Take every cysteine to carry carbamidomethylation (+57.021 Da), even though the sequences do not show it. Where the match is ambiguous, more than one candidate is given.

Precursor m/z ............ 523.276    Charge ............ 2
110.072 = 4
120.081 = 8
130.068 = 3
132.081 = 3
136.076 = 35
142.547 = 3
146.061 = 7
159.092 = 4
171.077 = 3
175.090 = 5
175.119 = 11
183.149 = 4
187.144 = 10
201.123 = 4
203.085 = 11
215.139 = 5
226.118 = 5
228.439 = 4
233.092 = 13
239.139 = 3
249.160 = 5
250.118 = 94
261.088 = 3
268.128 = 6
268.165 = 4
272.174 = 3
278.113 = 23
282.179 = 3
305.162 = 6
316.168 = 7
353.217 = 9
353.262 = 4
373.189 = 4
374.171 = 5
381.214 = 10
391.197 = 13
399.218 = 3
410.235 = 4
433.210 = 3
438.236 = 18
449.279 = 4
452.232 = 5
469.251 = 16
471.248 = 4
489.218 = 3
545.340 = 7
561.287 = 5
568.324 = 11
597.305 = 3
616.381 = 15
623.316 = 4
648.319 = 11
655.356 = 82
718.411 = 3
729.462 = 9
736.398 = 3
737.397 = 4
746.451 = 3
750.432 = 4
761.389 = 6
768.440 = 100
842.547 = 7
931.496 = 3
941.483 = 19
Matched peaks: 768.440 -> y6, 250.118 -> a2, 655.356 -> y5, 136.076 -> imm. Y, 278.113 -> b2, 469.251 -> y3, 391.197 -> b3, 568.324 -> y4, 175.119 -> y1, 120.081 -> imm. F, 305.162 -> y2-NH3, 452.232 -> y3-NH3, 374.171 -> b3-NH3, 373.189 -> b3-H2O, 201.123 -> internal LS, 750.432 -> y6-H2O, 261.088 -> b2-NH3, 931.496 -> y7
Sequences that fit: {"NYLSVFFR": "confident"}
Modifications: none
Molecular formula: C51H72N12O12
Calculated monoisotopic mass: 1044.5393 Da
Bond coverage: 6 of 7
Stretches of unproven order: none
Another precursor seems to contribute: MALLATVLGR/2 at m/z 522.81, with 203.085 -> b2, 316.168 -> b3, 545.340 -> y5, 616.381 -> y6, 729.462 -> y7, 842.547 -> y8

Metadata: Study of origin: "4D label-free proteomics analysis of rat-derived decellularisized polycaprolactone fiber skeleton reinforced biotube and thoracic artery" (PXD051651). The material is from Rattus norvegicus. Decellularized scaffolds trypsin-digested; peptides separated on EASY-nLC 1000 nano-UHPLC, NSI ionization, analysed label-free (4D) on Orbitrap Exploris 480. Enzyme: trypsin. For these spectra the fragmentation method was HCD.